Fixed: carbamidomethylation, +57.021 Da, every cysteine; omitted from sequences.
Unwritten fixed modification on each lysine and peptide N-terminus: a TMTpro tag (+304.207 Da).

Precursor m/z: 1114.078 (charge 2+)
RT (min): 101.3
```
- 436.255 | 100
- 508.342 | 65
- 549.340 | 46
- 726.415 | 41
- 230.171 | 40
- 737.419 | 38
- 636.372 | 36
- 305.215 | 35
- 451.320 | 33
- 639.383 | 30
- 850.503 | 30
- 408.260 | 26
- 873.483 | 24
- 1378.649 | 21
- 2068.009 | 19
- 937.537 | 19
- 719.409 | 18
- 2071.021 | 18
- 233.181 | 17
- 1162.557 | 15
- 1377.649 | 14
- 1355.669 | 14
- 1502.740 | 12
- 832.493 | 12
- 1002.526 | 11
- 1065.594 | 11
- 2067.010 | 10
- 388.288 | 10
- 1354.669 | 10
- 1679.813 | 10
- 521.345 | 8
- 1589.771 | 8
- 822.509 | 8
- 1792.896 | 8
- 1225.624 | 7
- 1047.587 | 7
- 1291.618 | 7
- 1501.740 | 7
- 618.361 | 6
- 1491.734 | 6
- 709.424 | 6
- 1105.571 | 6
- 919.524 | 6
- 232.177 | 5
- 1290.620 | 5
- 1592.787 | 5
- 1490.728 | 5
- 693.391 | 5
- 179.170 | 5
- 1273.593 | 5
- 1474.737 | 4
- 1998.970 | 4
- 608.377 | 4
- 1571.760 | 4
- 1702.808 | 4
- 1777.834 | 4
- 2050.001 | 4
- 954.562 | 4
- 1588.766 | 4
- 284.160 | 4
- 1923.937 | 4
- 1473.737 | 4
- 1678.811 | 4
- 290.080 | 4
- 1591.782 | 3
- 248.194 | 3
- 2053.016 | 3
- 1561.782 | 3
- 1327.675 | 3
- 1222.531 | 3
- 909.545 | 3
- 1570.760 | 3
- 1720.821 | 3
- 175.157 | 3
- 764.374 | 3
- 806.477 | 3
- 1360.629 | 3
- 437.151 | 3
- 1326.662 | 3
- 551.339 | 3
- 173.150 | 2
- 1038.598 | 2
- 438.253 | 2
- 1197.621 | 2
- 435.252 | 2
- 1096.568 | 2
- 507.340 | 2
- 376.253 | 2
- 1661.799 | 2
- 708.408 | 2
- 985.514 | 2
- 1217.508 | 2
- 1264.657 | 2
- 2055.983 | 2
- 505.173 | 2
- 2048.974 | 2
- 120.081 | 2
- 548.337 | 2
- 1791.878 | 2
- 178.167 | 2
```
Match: MLSTLSQCEFSMGK
Match confidence: 0.99
Modified residues: only the fixed ones
Formula: C83[13C]14H161N19[15N]4O29S3
Bond coverage: 13 of 13
Protein: THO complex subunit 7 (THOC7, Q6I9Y2)
Species: Homo sapiens
Measured neutral mass: 2226.141 Da
Marked peaks:
mz,ion
436.255,b1
508.342,y2
549.340,b2
726.415,y4
737.419,b4
636.372,b3
305.215,cleaved tag
451.320,y1
639.383,y3
850.503,b5
408.260,a1
873.483,y5
1378.649,y9 M+1
937.537,b6
719.409,b4-18
1162.557,y7
1377.649,y9
1355.669,b9 M+1
1502.740,b10 M+1
832.493,b5-18
1002.526,y6
1065.594,b7
1354.669,b9
521.345,a2
822.509,a5
1225.624,b8
1047.587,b7-18
1291.618,y8 M+1
1501.740,b10
618.361,b3-18
1491.734,y10 M+1
709.424,a4
1105.571,prec-17^2
919.524,b6-18
1290.620,y8
1592.787,y11 M+1
1490.728,y10
1273.593,y8-17
1474.737,a10 M+1
608.377,a3
1571.760,b11-18 M+1
1588.766,b11
1473.737,a10
1678.811,y12
290.080,internal CE
1591.782,y11
909.545,a6
1570.760,b11-18
1360.629,y9-17
437.151,internal CEF
1661.799,y12-17
708.408,y4-18
505.173,internal SQCE
120.081,Imm-F

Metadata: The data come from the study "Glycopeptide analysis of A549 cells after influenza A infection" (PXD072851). The sample: organism: Homo sapiens; influenza A virus; strain: A549; material: cells; fraction: F13. The digest was prepared with trypsin. The peptide ions were fragmented by HCD.